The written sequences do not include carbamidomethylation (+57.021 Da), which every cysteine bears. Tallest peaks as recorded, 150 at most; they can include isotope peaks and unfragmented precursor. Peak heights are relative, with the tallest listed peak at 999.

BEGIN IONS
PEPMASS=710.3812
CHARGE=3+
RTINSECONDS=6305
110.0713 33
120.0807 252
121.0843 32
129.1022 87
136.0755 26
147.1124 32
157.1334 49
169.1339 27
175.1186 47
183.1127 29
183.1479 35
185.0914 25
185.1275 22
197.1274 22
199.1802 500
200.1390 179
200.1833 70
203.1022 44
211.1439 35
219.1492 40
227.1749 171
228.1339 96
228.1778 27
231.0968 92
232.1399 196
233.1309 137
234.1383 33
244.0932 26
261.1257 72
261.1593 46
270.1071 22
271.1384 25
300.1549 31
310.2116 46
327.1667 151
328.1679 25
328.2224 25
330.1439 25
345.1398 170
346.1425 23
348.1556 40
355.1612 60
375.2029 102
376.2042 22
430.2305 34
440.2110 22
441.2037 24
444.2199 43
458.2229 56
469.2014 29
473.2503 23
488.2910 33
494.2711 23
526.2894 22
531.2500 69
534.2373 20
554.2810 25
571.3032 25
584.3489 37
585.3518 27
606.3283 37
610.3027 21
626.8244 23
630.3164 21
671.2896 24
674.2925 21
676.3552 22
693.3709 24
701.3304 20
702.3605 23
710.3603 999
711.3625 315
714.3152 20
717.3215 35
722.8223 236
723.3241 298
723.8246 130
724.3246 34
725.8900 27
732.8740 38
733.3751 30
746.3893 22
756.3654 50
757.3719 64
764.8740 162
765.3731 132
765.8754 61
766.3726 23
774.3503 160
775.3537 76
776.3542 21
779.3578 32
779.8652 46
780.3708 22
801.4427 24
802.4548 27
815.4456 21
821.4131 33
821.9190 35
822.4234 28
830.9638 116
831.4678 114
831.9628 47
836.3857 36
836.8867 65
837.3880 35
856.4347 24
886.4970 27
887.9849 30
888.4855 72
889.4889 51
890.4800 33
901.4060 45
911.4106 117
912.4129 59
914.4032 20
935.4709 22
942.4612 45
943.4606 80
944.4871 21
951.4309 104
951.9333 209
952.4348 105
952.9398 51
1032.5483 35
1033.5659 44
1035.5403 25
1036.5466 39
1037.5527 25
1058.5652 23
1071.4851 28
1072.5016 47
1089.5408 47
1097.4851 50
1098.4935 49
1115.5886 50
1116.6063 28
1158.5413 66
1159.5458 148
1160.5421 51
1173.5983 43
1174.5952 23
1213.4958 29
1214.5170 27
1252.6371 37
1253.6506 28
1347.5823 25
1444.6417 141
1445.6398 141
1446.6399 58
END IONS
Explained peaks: imm(H) 110.0713; y_1-H2O 129.1022; y_1 147.1124; a_4 327.1667; a_4 iso1 328.1679; b_4 355.1612; b_5 469.2014; y_6 606.3283; y_13(2+) 626.8244; y_14(2+) 676.3552; y_15(2+) 725.8900; y_17(2+) 830.9638; y_17(2+) iso1 831.4678; y_17(2+) iso2 831.9628; y_18(2+) 887.9849; y_11 1058.5652; y_12 1115.5886; y_13 1252.6371; y_13 iso1 1253.6506
Call: [-17.0265]-QSGVNPIVVHGGGPQIGAMLSK [0.90]
PTMs: cyclisation to pyroglutamate on the N-terminus
Matched intensity: 10%
Cleavages seen: 9 of 21
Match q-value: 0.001
Neutral mass: 2128.122 Da
Order not fixed by the main ion series: Q1-V4, P6-I7, G12-I16, G17-S21
Likely interfering peptide: LITQNLPSYWHGWSPDGR [z=3] - y_1 175.1186; b_2 227.1749; y_2 232.1399; b_3 328.2224; y_4 444.2199; y_5 531.2500; y_7 774.3503; y_8 911.4106; y_9 1097.4851; y_11 1347.5823; y_12 1444.6417

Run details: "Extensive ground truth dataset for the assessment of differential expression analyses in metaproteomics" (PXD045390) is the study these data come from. The peptides come from proteins digested with trypsin. The instrument was Orbitrap Exploris 480, and the fragmentation method was HCD.